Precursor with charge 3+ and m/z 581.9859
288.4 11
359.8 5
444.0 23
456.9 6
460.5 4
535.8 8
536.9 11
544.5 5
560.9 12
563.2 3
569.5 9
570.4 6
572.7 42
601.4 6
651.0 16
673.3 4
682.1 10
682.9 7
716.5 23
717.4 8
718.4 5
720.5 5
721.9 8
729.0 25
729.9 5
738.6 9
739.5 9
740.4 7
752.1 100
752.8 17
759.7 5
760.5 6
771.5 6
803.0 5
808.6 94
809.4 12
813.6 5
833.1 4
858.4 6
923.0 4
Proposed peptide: KLAMVEADLERAELR
Estimated probability: 99%
Formula: C74H130N22O24S | Mass error: +0.6 ppm | Share of listed intensity explained: 56% | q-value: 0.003 | From protein: Tropomyosin (BEMITA_LOCUS3840, A0A9P0CAC4) | Location: 168-182 | Species: Bemisia tabaci
Peak identities: 288.4 -> y2, 444.0 -> y7²⁺, 536.9 -> y9²⁺, 601.4 -> y10²⁺, 651.0 -> y11²⁺, 716.5 -> y12²⁺, 752.1 -> y13²⁺, 808.6 -> y14²⁺, 858.4 -> b8, 729.0 -> b13²⁺

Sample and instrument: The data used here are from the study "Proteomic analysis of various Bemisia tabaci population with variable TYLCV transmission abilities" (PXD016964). Derived from Bemisia tabaci. Sample conditions: material: whole adult insects; medium: cotton seedlings. Digestion protease: trypsin. The mass spectrometer used for acquisition was LTQ Orbitrap Velos. Fragment m/z values are accurate only to about 0.5.